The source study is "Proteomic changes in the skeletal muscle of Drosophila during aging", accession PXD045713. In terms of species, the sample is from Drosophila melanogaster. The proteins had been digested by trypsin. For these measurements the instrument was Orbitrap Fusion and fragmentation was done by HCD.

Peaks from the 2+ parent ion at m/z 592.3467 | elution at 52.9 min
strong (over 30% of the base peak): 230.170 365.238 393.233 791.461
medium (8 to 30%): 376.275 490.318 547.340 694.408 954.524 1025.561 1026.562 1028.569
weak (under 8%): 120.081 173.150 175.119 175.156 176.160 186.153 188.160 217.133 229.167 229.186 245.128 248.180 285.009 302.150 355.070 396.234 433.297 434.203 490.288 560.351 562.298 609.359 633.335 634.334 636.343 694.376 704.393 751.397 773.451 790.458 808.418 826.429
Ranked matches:
#1 [+229.1629]-YPFGGGK[+229.1629] (very high, 99%)
Theoretical neutral mass: 1182.6803 Da; Mass error: -1.2 ppm; Explained intensity: 77%; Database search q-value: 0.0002; Precursor neutral mass: 1182.679 Da; Order taken from the database: none
Peaks accounted for:
m/z 376.275: y1+
m/z 433.297: y2+
m/z 490.318: y3+
m/z 547.340: y4+
m/z 694.408: y5+
m/z 791.461: y6+
m/z 396.234: y6++
m/z 393.233: b1+
m/z 490.288: b2+
m/z 694.376: b4+
m/z 751.397: b5+
m/z 808.418: b6+
m/z 365.238: a1+
m/z 609.359: a3+
m/z 217.133: int. PF-CO
m/z 245.128: int. PF
m/z 302.150: int. PFG
m/z 120.081: immonium F
m/z 230.170: cleaved tag